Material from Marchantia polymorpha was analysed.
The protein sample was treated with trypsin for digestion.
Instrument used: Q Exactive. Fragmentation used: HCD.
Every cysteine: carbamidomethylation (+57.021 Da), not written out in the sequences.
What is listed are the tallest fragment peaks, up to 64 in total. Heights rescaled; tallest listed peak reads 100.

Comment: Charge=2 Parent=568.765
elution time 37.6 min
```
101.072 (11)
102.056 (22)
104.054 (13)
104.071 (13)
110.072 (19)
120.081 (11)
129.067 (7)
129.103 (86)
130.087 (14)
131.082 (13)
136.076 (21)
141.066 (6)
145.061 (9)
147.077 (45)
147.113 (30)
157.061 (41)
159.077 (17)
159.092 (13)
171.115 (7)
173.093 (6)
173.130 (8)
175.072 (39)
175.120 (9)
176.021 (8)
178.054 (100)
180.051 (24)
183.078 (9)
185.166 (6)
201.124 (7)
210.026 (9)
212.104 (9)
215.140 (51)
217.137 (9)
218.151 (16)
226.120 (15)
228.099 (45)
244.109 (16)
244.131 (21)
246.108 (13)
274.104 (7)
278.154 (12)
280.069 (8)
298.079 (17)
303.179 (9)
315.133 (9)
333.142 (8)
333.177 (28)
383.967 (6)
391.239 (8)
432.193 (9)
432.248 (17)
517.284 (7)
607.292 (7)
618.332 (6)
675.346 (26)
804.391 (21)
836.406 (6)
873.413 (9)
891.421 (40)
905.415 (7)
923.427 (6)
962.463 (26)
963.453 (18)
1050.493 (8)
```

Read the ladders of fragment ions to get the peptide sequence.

The 2+ precursor ion, m/z 568.765, has neutral mass 1135.515 Da.

Start at 19.018 (water plus a proton) and follow the y series from the C-terminus:
y2 218.151: +199.133 = possibly A + K
y3 333.177: +115.026 = D
y4 432.248: +99.071 = V
y5 618.332: +186.084 = W
y6 675.346: +57.014 = G
y7 804.391: +129.045 = E
y8 891.421: +87.030 = S
y9 962.463: +71.042 = A
Subtracting the last y ion from MH+: 174.06 = possibly S + S

b series (read from the N-terminus; start 1.007, a proton):
b2 175.072: +174.065 = possibly S + S
b3 246.108: +71.036 = A
b4 333.142: +87.034 = S

The steps fix (174.065 Da)ASEGWVD(199.133 Da), where a mass stands for residues that they leave open.

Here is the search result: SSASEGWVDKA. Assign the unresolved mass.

SS weighs 174.064, for the gap of 174.065.
KA weighs 199.132, for the gap of 199.133.
The whole peptide comes to 1135.515 Da, against 1135.515 measured.

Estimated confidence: confident
Peak labels: 218.151 -> y2 +KA; 333.177 -> y3 +D; 432.248 -> y4 +V; 618.332 -> y5 +W; 675.346 -> y6 +G; 804.391 -> y7 +E; 891.421 -> y8 +S; 962.463 -> y9 +A; 175.072 -> b2 +SS; 246.108 -> b3 +A; 333.142 -> b4 +S; 201.124 -> y2-NH3; 873.413 -> y8-H2O; 157.061 -> b2-H2O; 228.099 -> b3-H2O; 315.133 -> b4-H2O; 147.077 -> a2; 274.104 -> int(SEG); 102.056 -> imm E; 159.092 -> imm W